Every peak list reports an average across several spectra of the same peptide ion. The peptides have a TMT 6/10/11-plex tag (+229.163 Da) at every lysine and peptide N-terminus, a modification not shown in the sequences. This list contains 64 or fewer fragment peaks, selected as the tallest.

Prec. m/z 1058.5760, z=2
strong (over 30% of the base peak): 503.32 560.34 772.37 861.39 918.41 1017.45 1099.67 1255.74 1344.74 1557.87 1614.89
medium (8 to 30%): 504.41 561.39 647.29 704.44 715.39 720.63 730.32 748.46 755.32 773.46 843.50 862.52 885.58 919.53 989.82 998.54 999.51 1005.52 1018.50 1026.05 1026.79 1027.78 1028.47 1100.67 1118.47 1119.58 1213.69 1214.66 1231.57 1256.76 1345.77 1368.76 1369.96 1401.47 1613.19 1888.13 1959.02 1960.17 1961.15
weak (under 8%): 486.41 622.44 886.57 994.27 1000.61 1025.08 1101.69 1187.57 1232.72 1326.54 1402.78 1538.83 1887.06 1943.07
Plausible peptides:
1) GGTDSTIGVTLLGPDGTGIR [high, 99%]
Mods: only the fixed ones | Theoretical neutral mass: 2115.1375 Da | Matched intensity: 74% | Stretches of unproven order: G1-D4, P14-D15, G16-R20
Identified fragments: 486.41 = y5-NH3; 503.32 = y5; 504.41 = y5 iso1; 560.34 = b4; 561.39 = b4 iso1; 647.29 = b5; 715.39 = y7; 730.32 = b6-H2O; 748.46 = b6; 755.32 = y8-NH3; 772.37 = y8; 773.46 = y8 iso1; 843.50 = b7-H2O; 861.39 = b7; 862.52 = b7 iso1; 885.58 = y9; 886.57 = y9 iso1; 918.41 = b8; 919.53 = b8 iso1; 998.54 = y10; 1017.45 = b9; 1018.50 = b9 iso1; 1099.67 = y11; 1100.67 = y11 iso1; 1118.47 = b10; 1119.58 = b10 iso1; 1213.69 = b11-H2O; 1214.66 = b11-H2O iso1; 1231.57 = b11; 1232.72 = b11 iso1; 1255.74 = y13; 1256.76 = y13 iso1; 1326.54 = b12-H2O; 1344.74 = b12; 1345.77 = b12 iso1; 1368.76 = y14; 1369.96 = y14 iso1; 1538.83 = y16-H2O

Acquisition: Sample source (organism): Zea mays. Fragmentation = CID. Expect fragment mass errors of up to 0.5 m/z.